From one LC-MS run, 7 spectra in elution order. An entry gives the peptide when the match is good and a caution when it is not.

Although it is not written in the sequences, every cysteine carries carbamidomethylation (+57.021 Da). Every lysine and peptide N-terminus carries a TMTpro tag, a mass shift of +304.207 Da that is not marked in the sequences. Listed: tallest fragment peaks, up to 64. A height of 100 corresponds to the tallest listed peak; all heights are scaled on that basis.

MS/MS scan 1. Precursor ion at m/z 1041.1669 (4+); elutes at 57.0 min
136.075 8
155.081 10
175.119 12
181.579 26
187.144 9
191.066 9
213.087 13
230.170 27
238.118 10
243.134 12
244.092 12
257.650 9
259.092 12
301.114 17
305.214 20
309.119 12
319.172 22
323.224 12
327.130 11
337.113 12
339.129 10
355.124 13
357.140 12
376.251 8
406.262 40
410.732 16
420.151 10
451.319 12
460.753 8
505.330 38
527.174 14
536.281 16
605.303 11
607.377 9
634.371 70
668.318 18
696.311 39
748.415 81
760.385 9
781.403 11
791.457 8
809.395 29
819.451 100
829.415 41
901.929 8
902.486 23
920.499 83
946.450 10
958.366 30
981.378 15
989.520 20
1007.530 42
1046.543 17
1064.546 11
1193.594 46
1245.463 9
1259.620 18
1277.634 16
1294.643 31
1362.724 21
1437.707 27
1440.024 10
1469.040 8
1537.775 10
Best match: ACCLPGTYGPDCQECQGGSERPCSGN(+0.98)GYCSGDGSR (prob. 0.55)
Measured neutral mass: 4160.638 Da
Matched peaks: 136.075 = immonium Y, 175.119 = y1, 305.214 = cleaved tag, 319.172 = y3, 376.251 = b1, 536.281 = b2, 668.318 = a3, 696.311 = b3, 781.403 = a4, 809.395 = b4, 958.366 = y9

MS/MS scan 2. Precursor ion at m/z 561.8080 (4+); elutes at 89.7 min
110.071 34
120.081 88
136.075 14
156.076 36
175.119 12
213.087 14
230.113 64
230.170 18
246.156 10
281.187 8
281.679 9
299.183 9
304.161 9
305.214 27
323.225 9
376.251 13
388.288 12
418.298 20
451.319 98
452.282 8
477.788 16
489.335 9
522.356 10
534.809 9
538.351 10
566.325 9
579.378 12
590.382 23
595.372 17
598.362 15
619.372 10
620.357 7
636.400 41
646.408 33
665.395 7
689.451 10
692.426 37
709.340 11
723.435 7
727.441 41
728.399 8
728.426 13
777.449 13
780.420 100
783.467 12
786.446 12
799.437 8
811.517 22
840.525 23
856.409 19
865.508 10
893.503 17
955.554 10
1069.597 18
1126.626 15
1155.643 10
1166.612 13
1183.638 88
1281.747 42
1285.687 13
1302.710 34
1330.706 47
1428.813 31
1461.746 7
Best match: AITHLNNN(+0.98)FMFGQK (prob. 0.55); AITHLNN(+0.98)NFMFGQK (prob. 0.25); AITHLN(+0.98)NNFMFGQK (prob. 0.20)
Protein: Heterogeneous nuclear ribonucleoprotein L (Hnrnpl, Q8R081)
Measured neutral mass: 2243.203 Da
Matched peaks for the first candidate: 110.071 = immonium H, 120.081 = immonium F, 281.679 = y2-NH3++, 305.214 = cleaved tag, 376.251 = b1, 451.319 = y1, 477.788 = b6++, 489.335 = b2, 534.809 = b7++, 579.378 = y2, 590.382 = b3, 619.372 = y3-NH3, 636.400 = y3, 727.441 = b4, 783.467 = y4, 840.525 = b5, 1155.643 = a8, 1166.612 = b8-NH3, 1183.638 = b8, 1302.710 = a9, 1330.706 = b9, 1461.746 = b10

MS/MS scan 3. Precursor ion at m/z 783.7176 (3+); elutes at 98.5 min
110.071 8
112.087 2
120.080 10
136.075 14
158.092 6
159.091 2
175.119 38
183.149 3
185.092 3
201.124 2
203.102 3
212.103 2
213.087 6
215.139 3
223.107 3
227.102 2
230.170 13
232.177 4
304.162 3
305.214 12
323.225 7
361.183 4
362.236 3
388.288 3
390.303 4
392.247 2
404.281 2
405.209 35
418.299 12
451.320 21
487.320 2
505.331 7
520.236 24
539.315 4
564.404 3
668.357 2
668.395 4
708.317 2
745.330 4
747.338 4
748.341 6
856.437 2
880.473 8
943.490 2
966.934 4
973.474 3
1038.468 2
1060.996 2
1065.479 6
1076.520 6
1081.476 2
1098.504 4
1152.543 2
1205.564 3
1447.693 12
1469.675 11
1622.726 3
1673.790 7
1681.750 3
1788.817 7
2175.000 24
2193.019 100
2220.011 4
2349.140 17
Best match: ISYPDLEEVQTLDDTER plus a sodium ion in place of a proton (+21.982 Da), site not determined (prob. 0.90)
Protein: Deoxyuridine 5'-triphosphate nucleotidohydrolase (Dut, Q9CQ43)
Measured neutral mass: 2348.131 Da
Matched peaks: 112.087 = immonium R-NH3, 136.075 = immonium Y, 158.092 = y1-NH3, 175.119 = y1, 304.162 = y2, 305.214 = cleaved tag, 390.303 = a1, 405.209 = y3, 418.299 = b1, 487.320 = b2-H2O, 505.331 = b2, 520.236 = y4, 668.395 = b3, 748.341 = y6, 880.473 = b5, 1076.520 = y9, 1205.564 = y10, 1469.675 = y12, 1681.750 = y14, 2349.140 = p

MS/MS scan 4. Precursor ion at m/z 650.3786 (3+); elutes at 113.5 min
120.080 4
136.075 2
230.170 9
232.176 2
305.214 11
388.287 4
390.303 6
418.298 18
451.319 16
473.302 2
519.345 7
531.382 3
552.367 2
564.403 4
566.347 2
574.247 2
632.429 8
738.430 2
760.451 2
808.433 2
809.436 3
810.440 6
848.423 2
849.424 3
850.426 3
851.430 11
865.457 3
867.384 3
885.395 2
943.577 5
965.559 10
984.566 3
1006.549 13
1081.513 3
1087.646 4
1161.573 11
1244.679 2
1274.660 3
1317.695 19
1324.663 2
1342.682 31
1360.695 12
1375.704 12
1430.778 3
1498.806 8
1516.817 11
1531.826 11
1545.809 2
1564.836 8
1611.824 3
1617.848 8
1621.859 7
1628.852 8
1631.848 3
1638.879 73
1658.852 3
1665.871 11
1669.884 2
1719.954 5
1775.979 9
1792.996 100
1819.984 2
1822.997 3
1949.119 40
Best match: ITLPVDFVTADK with a sodium ion in place of a proton (+21.982 Da) (unlocalised) (prob. 0.90)
Protein: Phosphoglycerate kinase 1 (Pgk1, P09411)
Measured neutral mass: 1948.114 Da
Matched peaks: 120.080 = immonium F, 305.214 = cleaved tag, 390.303 = a1, 418.298 = b1, 451.319 = y1, 519.345 = b2, 566.347 = y2, 632.429 = b3, 738.430 = y4, 965.559 = b6, 984.566 = y6, 1317.695 = y9, 1430.778 = y10, 1498.806 = b11, 1531.826 = y11, 1949.119 = p

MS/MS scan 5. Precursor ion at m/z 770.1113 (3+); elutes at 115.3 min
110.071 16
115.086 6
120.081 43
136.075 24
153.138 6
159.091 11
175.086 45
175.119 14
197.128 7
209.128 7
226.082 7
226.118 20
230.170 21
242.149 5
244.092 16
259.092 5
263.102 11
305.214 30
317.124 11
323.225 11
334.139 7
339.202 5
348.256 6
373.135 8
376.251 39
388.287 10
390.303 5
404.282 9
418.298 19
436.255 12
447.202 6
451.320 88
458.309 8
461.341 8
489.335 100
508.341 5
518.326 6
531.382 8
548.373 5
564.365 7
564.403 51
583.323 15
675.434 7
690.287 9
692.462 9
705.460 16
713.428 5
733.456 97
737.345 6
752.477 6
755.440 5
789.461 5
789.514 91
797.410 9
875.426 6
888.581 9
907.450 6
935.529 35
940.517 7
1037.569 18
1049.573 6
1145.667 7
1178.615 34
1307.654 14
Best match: ALPFW(+15.99)NEEIVPQIK (prob. 0.90)
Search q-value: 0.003
Protein: Phosphoglycerate mutase 1 (Pgam1, Q9DBJ1)
Measured neutral mass: 2307.312 Da
Order taken from the database: P3-F4
Matched peaks: 120.081 = immonium F, 159.091 = immonium W, 197.128 = int VP, 226.082 = int NE-H2O, 226.118 = int PQ, 242.149 = int QI, 244.092 = int NE, 259.092 = int EE, 305.214 = cleaved tag, 317.124 = int W(+15.99)N, 339.202 = int PQI, 348.256 = a1, 373.135 = int NEE, 376.251 = b1, 447.202 = int PFW(+15.99), 451.320 = y1, 461.341 = a2, 489.335 = b2, 564.403 = y2, 675.434 = y3-NH3, 690.287 = int PFW(+15.99)NE, 692.462 = y3, 705.460 = a4, 733.456 = b4, 789.514 = y4, 888.581 = y5, 935.529 = b5, 1049.573 = b6, 1178.615 = b7, 1307.654 = b8

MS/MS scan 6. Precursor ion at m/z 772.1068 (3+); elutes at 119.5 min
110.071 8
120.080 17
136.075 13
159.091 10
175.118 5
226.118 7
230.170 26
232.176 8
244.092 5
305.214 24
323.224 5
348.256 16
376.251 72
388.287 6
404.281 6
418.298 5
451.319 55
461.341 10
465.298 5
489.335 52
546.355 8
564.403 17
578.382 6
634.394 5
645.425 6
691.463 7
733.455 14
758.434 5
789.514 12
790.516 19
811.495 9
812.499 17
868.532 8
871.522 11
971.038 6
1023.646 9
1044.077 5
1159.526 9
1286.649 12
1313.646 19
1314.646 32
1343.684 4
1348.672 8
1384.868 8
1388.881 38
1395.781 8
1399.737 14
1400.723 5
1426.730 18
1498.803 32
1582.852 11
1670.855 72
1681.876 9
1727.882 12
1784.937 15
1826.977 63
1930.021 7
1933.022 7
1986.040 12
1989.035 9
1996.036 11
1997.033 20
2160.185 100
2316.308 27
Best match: ALPFWNEEIVPQIK and a sodium ion in place of a proton (+21.982 Da), position not fixed by the fragments (prob. 0.90)
Protein: Phosphoglycerate mutase 1 (Pgam1, Q9DBJ1)
Measured neutral mass: 2313.299 Da
Matched peaks: 120.080 = immonium F, 159.091 = immonium W, 305.214 = cleaved tag, 348.256 = a1, 376.251 = b1, 451.319 = y1, 461.341 = a2, 489.335 = b2, 564.403 = y2, 733.455 = b4, 789.514 = y4, 1313.646 = b8, 1395.781 = y9, 1426.730 = b9

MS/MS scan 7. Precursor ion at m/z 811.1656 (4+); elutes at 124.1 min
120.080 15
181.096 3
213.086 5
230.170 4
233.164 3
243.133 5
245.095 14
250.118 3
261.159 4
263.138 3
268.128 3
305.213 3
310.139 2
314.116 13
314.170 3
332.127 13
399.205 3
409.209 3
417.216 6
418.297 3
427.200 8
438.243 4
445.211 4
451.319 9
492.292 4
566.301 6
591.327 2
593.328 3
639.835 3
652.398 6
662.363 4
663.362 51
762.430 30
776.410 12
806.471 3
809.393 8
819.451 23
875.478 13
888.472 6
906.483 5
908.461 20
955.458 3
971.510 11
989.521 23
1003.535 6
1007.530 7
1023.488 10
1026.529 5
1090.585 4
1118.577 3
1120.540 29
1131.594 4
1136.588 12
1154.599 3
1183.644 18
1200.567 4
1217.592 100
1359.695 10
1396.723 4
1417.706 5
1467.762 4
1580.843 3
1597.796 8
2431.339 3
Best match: GTEAVGSTFLEAIPM(+15.99)SLPPDVEFNRPF (prob. 0.85); GTEAVGSTFLEAIP(+15.99)MSLPPDVEFNRPF (prob. 0.15)
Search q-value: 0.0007
Protein: Alpha-1-antiproteinase (SERPINA1, P34955)
Measured neutral mass: 3240.633 Da
Order taken from the database: G1-A4, L10-E11, P14-M15, S16-L17, E22-R25, P26-F27
Matched peaks for the first candidate: 120.080 = immonium F, 213.086 = int PD, 233.164 = int FL-CO, 243.133 = int LE, 245.095 = int PM(+15.99), 261.159 = int FL, 263.138 = y2, 305.213 = cleaved tag, 310.139 = int PPD, 314.116 = int PM(+15.99)S-H2O, 314.170 = int LEA, 332.127 = int PM(+15.99)S, 409.209 = int PPDV, 445.211 = int IPM(+15.99)S, 663.362 = b4, 762.430 = b5, 809.393 = y6, 819.451 = b6, 888.472 = b7-H2O, 906.483 = b7, 908.461 = y7, 989.521 = b8-H2O, 1007.530 = b8, 1023.488 = y8, 1120.540 = y9, 1136.588 = b9-H2O, 1154.599 = b9, 1200.567 = y10-NH3, 1217.592 = y10, 1396.723 = b11, 1417.706 = y12, 1467.762 = b12, 1580.843 = b13, 1597.796 = y14-CH4SO

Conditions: The sample was sourced from Mus musculus. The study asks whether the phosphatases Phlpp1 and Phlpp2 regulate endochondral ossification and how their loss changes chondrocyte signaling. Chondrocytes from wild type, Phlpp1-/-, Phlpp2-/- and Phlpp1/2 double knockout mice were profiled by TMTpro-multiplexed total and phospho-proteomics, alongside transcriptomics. Conditions of this sample: material: chondrocytes; extract: total protein (unenriched); fraction: 03. Protein digestion was performed with trypsin. Spectra were acquired on Orbitrap Fusion Lumos.